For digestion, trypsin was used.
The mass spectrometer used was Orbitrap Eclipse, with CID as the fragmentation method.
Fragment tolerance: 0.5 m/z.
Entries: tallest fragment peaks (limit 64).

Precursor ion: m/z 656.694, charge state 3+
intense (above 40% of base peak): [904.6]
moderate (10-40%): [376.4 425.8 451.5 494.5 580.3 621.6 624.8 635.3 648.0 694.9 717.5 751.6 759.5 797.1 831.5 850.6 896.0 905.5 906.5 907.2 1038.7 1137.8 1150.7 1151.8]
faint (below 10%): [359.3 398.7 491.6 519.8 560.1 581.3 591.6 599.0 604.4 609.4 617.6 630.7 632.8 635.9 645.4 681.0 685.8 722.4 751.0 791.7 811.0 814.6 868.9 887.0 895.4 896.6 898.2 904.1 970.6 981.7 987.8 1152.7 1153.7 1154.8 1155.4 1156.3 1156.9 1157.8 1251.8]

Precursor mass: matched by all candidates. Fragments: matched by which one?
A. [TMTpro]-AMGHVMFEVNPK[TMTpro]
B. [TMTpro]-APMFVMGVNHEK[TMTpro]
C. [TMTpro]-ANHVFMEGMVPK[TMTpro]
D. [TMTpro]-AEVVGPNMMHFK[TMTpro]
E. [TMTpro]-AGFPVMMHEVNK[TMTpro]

Option: B; peptide: [TMTpro]-APMFVMGVNHEK[TMTpro].

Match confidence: secure
Ions assigned: [(359.3, "y3^2+"), (376.4, "b1"), (451.5, "y1"), (491.6, "b6^2+"), (494.5, "y6^2+"), (560.1, "y7^2+"), (580.3, "y2"), (581.3, "y2 isotope"), (604.4, "b3"), (609.4, "y8^2+"), (617.6, "b9-18^2+"), (694.9, "b10^2+"), (717.5, "y3"), (751.6, "b4"), (759.5, "b11^2+"), (797.1, "y11^2+"), (814.6, "y4-17"), (831.5, "y4"), (850.6, "b5"), (981.7, "b6"), (987.8, "y6"), (1038.7, "b7"), (1137.8, "b8"), (1251.8, "b9")]